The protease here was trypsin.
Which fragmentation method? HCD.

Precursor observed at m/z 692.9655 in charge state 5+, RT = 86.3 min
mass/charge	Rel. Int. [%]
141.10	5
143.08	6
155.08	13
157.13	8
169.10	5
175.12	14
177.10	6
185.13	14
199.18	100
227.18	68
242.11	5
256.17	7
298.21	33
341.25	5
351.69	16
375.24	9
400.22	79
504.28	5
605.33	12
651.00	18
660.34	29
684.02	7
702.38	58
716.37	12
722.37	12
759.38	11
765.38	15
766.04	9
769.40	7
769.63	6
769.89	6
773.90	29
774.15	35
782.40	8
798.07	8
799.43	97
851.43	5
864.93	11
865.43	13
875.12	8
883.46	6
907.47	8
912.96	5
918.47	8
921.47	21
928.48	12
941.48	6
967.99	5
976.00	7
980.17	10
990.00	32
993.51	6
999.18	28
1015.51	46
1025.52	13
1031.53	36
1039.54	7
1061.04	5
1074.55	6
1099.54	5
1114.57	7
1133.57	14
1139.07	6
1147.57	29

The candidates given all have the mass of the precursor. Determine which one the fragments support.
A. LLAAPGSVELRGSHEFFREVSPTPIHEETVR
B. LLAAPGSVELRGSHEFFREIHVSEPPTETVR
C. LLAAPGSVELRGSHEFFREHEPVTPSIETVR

Selected: B, LLAAPGSVELRGSHEFFREIHVSEPPTETVR. In terms of matched b and y ions, the counts are 10 for A, 17 for B and 9 for C.

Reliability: secure
Marked peaks: internal-AP-CO = 141.10, internal-AA = 143.08, internal-PG = 155.08, internal-LA-CO = 157.13, internal-AP = 169.10, y1 = 175.12, internal-LA = 185.13, a2 = 199.18, b2 = 227.18, internal-PGS = 242.11, internal-LAA = 256.17, b3 = 298.21, y6++ = 351.69, y3 = 375.24, y7++ = 400.22, y4 = 504.28, y5 = 605.33, y6 = 702.38, y7-NH3 = 782.40, y7 = 799.43, y22+++ = 875.12, y8 = 928.48, y25+++ = 980.17, y26+++ = 999.18, y9 = 1015.51, y27+++ = 1031.53, y10 = 1114.57